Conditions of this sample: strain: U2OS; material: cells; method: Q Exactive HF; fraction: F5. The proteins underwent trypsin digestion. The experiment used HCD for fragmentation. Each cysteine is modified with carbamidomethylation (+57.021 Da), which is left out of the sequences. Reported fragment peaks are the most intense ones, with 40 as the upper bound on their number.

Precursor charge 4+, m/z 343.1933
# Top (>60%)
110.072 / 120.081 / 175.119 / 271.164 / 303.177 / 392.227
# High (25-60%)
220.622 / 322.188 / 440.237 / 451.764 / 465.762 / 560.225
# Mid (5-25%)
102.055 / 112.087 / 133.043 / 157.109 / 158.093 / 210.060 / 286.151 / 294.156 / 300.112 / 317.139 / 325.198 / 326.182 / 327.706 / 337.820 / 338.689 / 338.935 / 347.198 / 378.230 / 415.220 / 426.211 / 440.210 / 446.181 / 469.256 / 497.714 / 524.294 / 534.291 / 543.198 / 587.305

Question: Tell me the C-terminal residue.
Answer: Arginine, written R.

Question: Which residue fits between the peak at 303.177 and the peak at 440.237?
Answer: For a gap of 137.060, the match is histidine (H), with residue mass 137.059.

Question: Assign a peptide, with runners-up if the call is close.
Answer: RRLDLEFHQR
Reliability: very strong

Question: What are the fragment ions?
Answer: immonium E (102.055), immonium H (110.072), immonium R-NH3 (112.087), immonium F (120.081), b2 2+ (157.109), y1-NH3 (158.093), y1 (175.119), y3 2+ (220.622), b4 2+ (271.164), y2-NH3 (286.151), y4 2+ (294.156), y2 (303.177), b5 2+ (327.706), precursor-H2O 4+ (338.689), precursor-NH3 4+ (338.935), b6 2+ (392.227), y6 2+ (415.220), y3 (440.237), b7 2+ (465.762), b4-NH3 (524.294), b8 2+ (534.291), y4 (587.305)

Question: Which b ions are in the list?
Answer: b2, b4, b5, b6, b7 and b8.